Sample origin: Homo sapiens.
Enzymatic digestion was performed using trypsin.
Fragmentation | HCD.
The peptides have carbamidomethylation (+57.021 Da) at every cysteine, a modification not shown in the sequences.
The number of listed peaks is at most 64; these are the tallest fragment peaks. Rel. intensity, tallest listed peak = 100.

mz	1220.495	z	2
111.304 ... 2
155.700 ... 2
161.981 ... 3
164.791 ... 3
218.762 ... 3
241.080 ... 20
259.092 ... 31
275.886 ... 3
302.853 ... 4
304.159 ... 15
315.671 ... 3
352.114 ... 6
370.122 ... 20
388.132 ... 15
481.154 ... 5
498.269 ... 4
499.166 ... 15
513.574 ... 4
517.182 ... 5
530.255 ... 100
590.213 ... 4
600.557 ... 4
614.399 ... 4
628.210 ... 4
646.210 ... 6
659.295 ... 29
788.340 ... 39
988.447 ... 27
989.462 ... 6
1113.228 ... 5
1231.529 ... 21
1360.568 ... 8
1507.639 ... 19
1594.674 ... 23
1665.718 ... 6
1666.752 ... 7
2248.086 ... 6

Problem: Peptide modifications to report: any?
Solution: None to report.

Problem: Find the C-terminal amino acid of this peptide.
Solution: R = arginine.

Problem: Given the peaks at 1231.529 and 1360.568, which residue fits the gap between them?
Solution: The residue matching the gap of 129.039 is glutamate (E), residue mass 129.043.

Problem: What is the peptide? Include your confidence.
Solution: EEEEEEASFENESIEEPEER
Estimated probability: 99%

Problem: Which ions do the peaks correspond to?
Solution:
b2-H2O: 241.080
b2: 259.092
y2: 304.159
b3-H2O: 370.122
b3: 388.132
b4-H2O: 499.166
b4: 517.182
y4: 530.255
b5-H2O: 628.210
b5: 646.210
y5: 659.295
y6: 788.340
y8: 988.447
y10: 1231.529
y11: 1360.568
y12: 1507.639
y13: 1594.674
y14: 1665.718

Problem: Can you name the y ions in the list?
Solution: y2, y4, y5, y6, y8, y10, y11, y12, y13 and y14.

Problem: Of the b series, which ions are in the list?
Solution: b2, b3, b4 and b5.

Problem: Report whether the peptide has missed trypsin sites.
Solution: It has none.